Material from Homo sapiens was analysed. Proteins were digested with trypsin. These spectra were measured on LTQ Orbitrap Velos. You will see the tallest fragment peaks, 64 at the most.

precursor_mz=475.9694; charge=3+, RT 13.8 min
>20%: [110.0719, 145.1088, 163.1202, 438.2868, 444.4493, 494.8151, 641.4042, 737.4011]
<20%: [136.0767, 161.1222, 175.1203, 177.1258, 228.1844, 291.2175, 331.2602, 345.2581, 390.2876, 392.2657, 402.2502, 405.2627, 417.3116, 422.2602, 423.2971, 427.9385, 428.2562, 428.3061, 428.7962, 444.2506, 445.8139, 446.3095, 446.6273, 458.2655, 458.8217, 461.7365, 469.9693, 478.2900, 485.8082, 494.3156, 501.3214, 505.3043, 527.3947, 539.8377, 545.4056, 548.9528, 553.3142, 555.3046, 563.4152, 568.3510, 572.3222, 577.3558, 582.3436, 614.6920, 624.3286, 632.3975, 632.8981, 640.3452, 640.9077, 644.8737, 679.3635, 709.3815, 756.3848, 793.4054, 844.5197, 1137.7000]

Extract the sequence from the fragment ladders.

Taking the precursor at m/z 475.9694 with its charge of 3+, we get a neutral mass of 1424.886 Da.

Reading the y ions from the C-terminus, with water plus a proton (19.018) as the start:
y1 291.2175: +272.1997 = K(+144.10)
y2 438.2868: +147.0693 = F
y3 553.3142: +115.0274 = D
y4 640.3452: +87.0310 = S
y5 737.4011: +97.0559 = P
Last y ion to whole peptide (MH+): 688.49 = a mass that would fit K(+144.10) + K(+144.10), after taking off the terminal +144.10

Result: [688.49 Da]PSDFK(itraq4), incomplete where a mass is shown.

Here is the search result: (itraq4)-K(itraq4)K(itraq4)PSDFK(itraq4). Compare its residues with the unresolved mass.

- (itraq4)-K(itraq4)K(itraq4): calculated 688.496, observed 688.49
The whole peptide comes to 1424.884 Da, against 1424.886 measured.

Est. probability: 0.99
Peak assignments:
145.11  tag ion
291.22  y1
345.26  b2++
417.31  b1
438.29  y2
469.97  precursor-H2O+++
485.81  b5-H2O++
494.82  b5++
505.30  y6++
553.31  y3
568.35  b6++
572.32  internal K(itraq4)PSD
640.35  y4
737.40  y5